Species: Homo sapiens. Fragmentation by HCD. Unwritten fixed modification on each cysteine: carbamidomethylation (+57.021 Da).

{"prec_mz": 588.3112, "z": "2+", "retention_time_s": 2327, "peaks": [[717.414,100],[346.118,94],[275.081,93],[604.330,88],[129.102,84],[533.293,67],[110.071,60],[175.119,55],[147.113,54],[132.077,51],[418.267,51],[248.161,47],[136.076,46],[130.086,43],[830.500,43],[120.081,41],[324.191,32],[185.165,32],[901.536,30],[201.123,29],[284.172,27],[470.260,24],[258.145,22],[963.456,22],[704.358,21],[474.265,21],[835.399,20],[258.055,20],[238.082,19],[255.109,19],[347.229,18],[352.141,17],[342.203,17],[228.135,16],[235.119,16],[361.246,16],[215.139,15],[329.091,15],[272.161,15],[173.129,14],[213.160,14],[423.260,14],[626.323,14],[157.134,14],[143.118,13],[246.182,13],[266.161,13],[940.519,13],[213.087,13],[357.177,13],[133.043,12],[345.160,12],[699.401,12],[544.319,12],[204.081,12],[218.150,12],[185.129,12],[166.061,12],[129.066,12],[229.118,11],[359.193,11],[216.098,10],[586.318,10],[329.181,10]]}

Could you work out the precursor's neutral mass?
1174.608 Da = 2 × (m/z − 1.00728).

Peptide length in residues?
The peptide has 11 residues.

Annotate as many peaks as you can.
ion	m/z
y_1-H2O	129.10
y_1-NH3	130.09
immonium C(cam)	133.04
y_1	147.11
internal AI-CO	157.13
internal AI	185.13
internal IT	215.14
y_2	248.16
b_2-NH3	258.06
y_5-H2O^2+	258.15
internal GIT	272.16
b_2	275.08
b_3-NH3	329.09
internal CAI	345.16
b_3	346.12
internal IAN(+0.98)G	357.18
y_3	361.25
y_4	418.27
y_5	533.29
y_6-H2O	586.32
y_6	604.33
y_7-H2O	699.40
y_7	717.41
y_8	830.50
y_9	901.54

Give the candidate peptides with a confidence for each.
NCAIIAN(+0.98)GITK, 0.99

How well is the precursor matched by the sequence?
Theory gives m/z 588.3081; the error is then +5.3 ppm.

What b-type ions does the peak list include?
b2 and b3.

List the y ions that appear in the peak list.
y1, y2, y3, y4, y5, y6, y7, y8 and y9.